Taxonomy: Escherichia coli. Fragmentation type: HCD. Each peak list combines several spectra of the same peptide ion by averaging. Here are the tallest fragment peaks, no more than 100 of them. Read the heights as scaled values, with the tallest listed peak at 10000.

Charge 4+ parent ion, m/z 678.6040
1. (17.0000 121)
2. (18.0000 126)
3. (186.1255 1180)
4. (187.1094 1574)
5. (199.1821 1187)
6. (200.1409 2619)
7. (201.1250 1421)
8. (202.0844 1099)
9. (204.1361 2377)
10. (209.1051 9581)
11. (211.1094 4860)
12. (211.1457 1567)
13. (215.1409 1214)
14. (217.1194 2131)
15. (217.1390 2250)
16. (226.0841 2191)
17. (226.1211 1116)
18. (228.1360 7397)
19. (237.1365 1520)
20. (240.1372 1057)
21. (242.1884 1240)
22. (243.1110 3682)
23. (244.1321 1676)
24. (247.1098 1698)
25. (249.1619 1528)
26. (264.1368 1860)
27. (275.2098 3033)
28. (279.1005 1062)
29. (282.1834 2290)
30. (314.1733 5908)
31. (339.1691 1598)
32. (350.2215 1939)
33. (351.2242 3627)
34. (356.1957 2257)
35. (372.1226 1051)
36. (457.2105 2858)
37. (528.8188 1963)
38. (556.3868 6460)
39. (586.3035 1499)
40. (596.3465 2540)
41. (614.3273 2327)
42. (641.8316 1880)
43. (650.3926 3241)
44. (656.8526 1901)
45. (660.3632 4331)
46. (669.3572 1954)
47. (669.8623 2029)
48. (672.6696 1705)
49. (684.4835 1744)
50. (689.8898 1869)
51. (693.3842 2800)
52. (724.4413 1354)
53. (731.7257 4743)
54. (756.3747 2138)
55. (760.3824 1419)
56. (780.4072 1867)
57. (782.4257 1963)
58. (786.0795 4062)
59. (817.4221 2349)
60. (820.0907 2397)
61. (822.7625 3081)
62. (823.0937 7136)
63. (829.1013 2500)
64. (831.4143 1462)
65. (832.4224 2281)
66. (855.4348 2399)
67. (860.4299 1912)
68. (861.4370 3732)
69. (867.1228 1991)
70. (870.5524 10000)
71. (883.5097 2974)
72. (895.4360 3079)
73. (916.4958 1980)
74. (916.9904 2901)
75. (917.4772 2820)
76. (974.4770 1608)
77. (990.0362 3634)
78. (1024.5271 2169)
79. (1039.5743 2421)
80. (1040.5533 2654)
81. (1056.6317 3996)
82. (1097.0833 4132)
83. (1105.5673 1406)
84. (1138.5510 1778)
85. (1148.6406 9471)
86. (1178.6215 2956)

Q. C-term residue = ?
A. Lysine [K].

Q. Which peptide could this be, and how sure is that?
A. LNQYDVFVRNENYWGEKPAIKK
Confidence: confident

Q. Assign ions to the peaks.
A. y(2) (275.21); y(5) (556.39); y(6) (684.48); y(8) (870.55); y(9) (1056.63); y(9) 2+ (528.82); y(15) 2+ (916.50); y(16) 2+ (990.04); y(16) 3+ (660.36); y(17) 2+ (1039.57); y(17) 3+ (693.38); y(18) 2+ (1097.08); y(18) 3+ (731.73); y(19) 2+ (1178.62); y(19) 3+ (786.08); b(2) (228.14); b(3) (356.20); y(13)-NH3 2+ (780.41); b(2)-NH3 (211.11); b(3)-NH3 (339.17); a(2) (200.14); internal-PAI (282.18); y(15) 2+ 13C (916.99); y(15) 2+ 13C2 (917.48)

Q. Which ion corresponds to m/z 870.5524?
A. The annotation at m/z 870.5524 is y(8), which stands for the last 8 residues (GEKPAIKK), charge 1+.

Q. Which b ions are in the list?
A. b2 and b3.